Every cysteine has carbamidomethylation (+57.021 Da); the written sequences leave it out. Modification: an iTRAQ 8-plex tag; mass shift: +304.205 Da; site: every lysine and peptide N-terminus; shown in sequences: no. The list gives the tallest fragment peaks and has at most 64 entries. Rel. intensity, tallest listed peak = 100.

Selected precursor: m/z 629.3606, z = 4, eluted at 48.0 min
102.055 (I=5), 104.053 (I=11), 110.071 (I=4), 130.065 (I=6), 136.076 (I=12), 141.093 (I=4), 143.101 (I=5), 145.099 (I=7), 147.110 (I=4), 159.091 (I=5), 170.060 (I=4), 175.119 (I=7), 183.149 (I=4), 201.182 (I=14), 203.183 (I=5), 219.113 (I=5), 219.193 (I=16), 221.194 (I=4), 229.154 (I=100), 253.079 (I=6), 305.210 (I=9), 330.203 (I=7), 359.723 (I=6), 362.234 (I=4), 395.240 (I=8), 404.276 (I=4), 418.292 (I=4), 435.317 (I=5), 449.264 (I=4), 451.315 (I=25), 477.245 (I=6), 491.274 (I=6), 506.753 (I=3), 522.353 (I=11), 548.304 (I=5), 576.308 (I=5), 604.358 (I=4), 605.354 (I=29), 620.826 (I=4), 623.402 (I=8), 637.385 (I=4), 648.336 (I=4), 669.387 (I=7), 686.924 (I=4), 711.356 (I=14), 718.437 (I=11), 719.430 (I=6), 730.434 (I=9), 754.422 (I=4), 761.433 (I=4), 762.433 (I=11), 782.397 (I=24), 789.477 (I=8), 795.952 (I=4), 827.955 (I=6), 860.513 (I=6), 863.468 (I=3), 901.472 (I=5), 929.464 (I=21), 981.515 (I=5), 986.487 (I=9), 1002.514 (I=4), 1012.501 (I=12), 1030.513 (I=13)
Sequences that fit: {"SGVGIAAMSVMRPELIM[+15.9949]K": "weak, 55%", "SGVGIAAMSVM[+15.9949]RPELIMK": "very weak, 30%"}
Measured neutral mass: 2513.413 Da
Assignments (best match): 102.055 imm. E; 104.053 imm. M; 305.210 intact tag; 449.264 b2; 451.315 y1; 605.354 b4; 637.385 y8-CH4SO++; 669.387 y8++; 718.437 b5; 730.434 y10-CH4SO++; 762.433 y10++; 789.477 b6; 795.952 y11-CH4SO++; 827.955 y11++; 860.513 b7; 863.468 y12++

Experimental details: The sample was sourced from Penaeus vannamei. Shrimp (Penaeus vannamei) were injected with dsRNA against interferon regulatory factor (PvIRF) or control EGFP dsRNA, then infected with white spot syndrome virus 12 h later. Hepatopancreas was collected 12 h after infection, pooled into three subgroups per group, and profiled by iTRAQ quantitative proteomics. Conditions of this sample: material: hepatopancreas; treatment: white spot syndrome virus infection; time: 12 h post infection. Digestion protease: trypsin. Data were collected on Q Exactive HF.